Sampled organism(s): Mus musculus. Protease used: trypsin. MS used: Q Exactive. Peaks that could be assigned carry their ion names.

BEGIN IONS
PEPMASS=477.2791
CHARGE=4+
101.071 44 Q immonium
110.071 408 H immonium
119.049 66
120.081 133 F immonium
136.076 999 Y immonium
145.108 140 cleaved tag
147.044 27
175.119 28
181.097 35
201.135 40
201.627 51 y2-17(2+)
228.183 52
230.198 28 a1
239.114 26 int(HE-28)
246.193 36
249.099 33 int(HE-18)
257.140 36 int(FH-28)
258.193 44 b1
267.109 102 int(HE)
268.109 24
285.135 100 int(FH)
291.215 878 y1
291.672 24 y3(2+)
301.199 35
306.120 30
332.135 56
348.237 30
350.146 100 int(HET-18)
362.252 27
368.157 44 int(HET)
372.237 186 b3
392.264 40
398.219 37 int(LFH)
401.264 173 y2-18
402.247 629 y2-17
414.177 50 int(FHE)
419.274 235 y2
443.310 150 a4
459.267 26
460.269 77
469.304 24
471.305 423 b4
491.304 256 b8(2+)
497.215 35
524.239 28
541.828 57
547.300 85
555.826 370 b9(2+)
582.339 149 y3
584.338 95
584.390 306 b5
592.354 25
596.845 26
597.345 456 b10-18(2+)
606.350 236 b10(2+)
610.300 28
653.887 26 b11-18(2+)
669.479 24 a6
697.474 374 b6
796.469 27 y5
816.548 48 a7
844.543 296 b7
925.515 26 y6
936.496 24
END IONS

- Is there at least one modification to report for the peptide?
  Yes. Modification entry: an iTRAQ 4-plex tag on the N-terminus and an iTRAQ 4-plex tag on K14.

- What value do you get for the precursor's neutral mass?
  The expression (m/z − 1.00728) × 4 evaluates to 1905.087 Da.

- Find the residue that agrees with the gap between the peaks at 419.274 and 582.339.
  The peaks are 163.065 apart, matching tyrosine (Y) with residue mass 163.063.

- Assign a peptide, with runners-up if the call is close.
  - (+144.10)-IGGVILFHETLYQK(+144.10) (99%)

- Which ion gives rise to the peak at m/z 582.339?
  m/z 582.339 represents y3, namely the last 3 residues (YQK), charge 1+.

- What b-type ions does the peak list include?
  b1, b3, b4, b5, b6, b7, b8, b9 and b10.

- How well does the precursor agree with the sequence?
  The calculated m/z comes out at 477.2815, for an error of -5.0 ppm.